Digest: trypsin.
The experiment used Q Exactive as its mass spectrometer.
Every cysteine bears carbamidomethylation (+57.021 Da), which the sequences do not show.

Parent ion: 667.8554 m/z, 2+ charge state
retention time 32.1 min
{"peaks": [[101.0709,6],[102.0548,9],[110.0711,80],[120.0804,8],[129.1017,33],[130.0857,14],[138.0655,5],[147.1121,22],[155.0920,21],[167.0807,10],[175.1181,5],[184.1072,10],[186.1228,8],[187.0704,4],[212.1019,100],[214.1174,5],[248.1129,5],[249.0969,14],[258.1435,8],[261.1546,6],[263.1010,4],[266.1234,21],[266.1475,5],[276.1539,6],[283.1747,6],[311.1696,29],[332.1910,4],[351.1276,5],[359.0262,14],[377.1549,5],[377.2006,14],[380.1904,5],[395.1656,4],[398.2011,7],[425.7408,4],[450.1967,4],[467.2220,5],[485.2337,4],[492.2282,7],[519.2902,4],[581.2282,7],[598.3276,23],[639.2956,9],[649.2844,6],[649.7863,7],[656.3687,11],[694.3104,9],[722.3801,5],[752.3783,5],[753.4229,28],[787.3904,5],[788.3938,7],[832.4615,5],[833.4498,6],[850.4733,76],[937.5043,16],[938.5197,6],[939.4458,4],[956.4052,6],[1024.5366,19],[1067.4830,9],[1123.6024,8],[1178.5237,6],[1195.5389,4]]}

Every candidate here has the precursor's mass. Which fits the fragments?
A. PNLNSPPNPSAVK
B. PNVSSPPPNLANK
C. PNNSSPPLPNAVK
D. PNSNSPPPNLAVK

B, PNVSSPPPNLANK.

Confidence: secure
Assignments: b2 at 212.1019; y8 at 850.4733; y1-H2O at 129.1017; b3 at 311.1696; y7 at 753.4229; y1 at 147.1121; y10 at 1024.5366; y9 at 937.5043; y1-NH3 at 130.0857; y6 at 656.3687; a2 at 184.1072; y11 at 1123.6024; int NV-CO at 186.1228; b4 at 398.2011; y2 at 261.1546; y8-NH3 at 833.4498; a3 at 283.1747; int NV at 214.1174; b5-H2O at 467.2220; b4-H2O at 380.1904; b5 at 485.2337; y8++ at 425.7408; int PPPNL at 519.2902; y3 at 332.1910